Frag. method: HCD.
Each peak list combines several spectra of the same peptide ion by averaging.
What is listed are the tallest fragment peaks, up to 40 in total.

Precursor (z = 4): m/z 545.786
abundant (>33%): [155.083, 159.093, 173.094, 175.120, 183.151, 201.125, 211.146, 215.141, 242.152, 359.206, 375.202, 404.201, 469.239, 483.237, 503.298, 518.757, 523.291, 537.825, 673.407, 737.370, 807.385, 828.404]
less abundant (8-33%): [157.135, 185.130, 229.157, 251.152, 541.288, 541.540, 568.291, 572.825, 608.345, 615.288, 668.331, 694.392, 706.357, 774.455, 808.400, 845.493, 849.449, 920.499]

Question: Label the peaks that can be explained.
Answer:
175.120 → y1+
375.202 → y3+
503.298 → y4+
673.407 → y6+
774.455 → y7+
845.493 → y8+
523.291 → y10++
572.825 → y11++
608.345 → y12++
828.404 → b6+
483.237 → b7++
518.757 → b8++
568.291 → b9++
668.331 → b11++
541.288 → precursor-H2O++++
155.083 → internal-AT-H2O
173.094 → internal-AT
242.152 → internal-AVA
159.093 → imm W
541.540 → precursor-H2O++++ isotope

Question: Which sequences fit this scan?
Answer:
1. EDQRLWHAVAEATGLKAER [firm]

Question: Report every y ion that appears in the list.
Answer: y1, y3, y4, y6, y7, y8, y10, y11 and y12.

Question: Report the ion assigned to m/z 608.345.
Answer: m/z 608.345 = y12++; the last 12 residues (AVAEATGLKAER), charge 2+.

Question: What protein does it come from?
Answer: GMP/IMP nucleotidase YrfG (yrfG, P64636), residues 150 to 168.

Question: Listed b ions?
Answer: b6, b7, b8, b9 and b11.